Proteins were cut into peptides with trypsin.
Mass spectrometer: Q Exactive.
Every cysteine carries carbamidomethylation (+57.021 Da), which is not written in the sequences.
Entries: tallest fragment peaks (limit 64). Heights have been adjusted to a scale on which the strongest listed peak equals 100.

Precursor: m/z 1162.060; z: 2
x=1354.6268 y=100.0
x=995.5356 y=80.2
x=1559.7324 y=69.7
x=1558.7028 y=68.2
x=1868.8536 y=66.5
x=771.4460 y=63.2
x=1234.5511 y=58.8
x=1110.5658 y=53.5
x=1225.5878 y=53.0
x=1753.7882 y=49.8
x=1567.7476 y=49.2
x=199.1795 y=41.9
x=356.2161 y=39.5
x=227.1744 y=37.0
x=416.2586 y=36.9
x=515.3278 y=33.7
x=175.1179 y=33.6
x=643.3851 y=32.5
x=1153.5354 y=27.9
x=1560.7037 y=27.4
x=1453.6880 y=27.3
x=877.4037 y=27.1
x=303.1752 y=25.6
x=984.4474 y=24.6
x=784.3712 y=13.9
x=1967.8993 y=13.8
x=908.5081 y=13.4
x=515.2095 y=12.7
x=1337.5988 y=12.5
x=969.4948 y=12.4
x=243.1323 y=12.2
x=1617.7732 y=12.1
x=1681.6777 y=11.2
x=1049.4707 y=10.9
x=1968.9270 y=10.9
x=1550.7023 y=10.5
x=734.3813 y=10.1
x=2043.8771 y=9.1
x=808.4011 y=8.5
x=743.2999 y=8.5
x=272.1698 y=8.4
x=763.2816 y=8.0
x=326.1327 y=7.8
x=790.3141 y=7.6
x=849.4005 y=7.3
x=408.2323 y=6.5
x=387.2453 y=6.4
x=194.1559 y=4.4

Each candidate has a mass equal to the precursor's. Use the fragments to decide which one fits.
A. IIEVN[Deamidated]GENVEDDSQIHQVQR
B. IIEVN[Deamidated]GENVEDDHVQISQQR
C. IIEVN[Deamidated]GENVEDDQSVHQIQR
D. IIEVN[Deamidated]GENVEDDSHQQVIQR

D, peptide IIEVN[Deamidated]GENVEDDSHQQVIQR.

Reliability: confident, 99%
Peak assignments:
175.1179  y1
303.1752  y2
416.2586  y3
515.3278  y4
643.3851  y5
771.4460  y6
908.5081  y7
995.5356  y8
1110.5658  y9
1225.5878  y10
1354.6268  y11
1453.6880  y12
1567.7476  y13
784.3712  y13^2+
1753.7882  y15
877.4037  y15^2+
1868.8536  y16
1967.8993  y17
984.4474  y17^2+
227.1744  b2
356.2161  b3
969.4948  b9
1337.5988  y11-NH3
1550.7023  y13-NH3
199.1795  a2
1153.5354  precursor-NH3^2+
243.1323  int. IE